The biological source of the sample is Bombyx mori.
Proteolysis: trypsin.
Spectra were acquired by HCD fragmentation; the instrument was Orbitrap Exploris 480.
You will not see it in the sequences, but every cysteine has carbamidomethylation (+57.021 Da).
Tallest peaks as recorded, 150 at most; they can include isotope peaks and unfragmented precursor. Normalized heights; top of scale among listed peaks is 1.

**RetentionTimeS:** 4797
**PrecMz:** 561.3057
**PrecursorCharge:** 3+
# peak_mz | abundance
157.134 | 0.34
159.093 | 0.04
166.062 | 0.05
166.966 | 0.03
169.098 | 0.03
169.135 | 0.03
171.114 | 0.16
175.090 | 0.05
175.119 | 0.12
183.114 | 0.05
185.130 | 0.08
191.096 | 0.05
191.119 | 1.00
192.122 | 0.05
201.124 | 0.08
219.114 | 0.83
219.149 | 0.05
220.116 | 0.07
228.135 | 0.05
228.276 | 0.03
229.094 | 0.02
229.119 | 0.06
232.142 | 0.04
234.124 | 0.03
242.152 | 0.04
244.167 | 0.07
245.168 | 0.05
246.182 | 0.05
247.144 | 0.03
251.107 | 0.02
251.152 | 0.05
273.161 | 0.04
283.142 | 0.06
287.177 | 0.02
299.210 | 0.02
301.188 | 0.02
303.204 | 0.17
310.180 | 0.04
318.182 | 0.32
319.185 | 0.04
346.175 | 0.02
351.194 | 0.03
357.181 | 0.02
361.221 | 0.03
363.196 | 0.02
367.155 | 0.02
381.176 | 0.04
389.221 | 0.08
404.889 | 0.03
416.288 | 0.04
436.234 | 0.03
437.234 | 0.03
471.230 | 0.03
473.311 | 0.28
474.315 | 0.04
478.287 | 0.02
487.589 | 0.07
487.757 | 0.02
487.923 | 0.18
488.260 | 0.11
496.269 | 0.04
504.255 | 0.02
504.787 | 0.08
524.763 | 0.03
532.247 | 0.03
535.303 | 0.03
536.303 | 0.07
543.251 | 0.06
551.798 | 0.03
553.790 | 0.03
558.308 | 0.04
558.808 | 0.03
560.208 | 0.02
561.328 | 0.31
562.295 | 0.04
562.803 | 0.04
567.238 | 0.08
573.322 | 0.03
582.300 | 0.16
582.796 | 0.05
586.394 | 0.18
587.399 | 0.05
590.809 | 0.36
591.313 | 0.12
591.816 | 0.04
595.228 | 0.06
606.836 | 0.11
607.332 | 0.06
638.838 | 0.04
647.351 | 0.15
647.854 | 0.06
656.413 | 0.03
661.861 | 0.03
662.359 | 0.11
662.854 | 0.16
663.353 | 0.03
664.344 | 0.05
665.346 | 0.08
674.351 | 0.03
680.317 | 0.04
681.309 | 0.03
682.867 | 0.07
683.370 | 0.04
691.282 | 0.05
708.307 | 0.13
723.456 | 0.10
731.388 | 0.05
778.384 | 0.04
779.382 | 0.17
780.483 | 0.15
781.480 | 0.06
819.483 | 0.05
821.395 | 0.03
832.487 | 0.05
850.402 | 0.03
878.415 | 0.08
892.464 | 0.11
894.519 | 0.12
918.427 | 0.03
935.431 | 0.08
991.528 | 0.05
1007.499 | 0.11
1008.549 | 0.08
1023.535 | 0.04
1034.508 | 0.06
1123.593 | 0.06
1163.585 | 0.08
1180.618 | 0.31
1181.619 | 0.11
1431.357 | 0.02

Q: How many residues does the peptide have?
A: The peptide has 17 residues.

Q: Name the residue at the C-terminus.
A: Residue: lysine (K).

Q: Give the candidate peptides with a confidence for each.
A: AFVAIGDNNGHIGLGVK [confident]

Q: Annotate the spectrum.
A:
| m/z | ion |
|---|---|
| 157.13 | internal AI-CO |
| 171.11 | internal VA |
| 185.13 | internal AI |
| 191.12 | a2 |
| 192.12 | a2 isotope |
| 219.11 | b2 |
| 219.15 | internal FV-CO |
| 220.12 | b2 isotope |
| 228.14 | internal GLG |
| 229.09 | internal NN |
| 242.15 | internal AIG |
| 246.18 | y2 |
| 247.14 | internal FV |
| 251.15 | internal HI |
| 303.20 | y3 |
| 318.18 | b3 |
| 319.19 | b3 isotope |
| 357.18 | internal AIGD |
| 389.22 | b4 |
| 416.29 | y4 |
| 473.31 | y5 |
| 474.32 | y5 isotope |
| 496.27 | y10-NH3++ |
| 504.79 | y10++ |
| 553.79 | y11-NH3++ |
| 582.30 | y12-NH3++ |
| 582.80 | y12-NH3++ isotope |
| 586.39 | y6 |
| 587.40 | y6 isotope |
| 590.81 | y12++ |
| 591.31 | y12++ isotope |
| 591.82 | y12++ 2nd isotope |
| 638.84 | y13-NH3++ |
| 647.35 | y13++ |
| 647.85 | y13++ isotope |
| 674.35 | b7 |
| 682.87 | y14++ |
| 683.37 | y14++ isotope |
| 723.46 | y7 |
| 780.48 | y8 |
| 781.48 | y8 isotope |
| 894.52 | y9 |
| 991.53 | y10-NH3 |
| 1008.55 | y10 |
| 1123.59 | y11 |
| 1163.59 | y12-NH3 |
| 1180.62 | y12 |
| 1181.62 | y12 isotope |
Another precursor seems to contribute: LDLNEVNFR (2+), giving y1 175.12, b2 229.12, y3 436.23, y4 535.30, y5 664.34, y6 778.38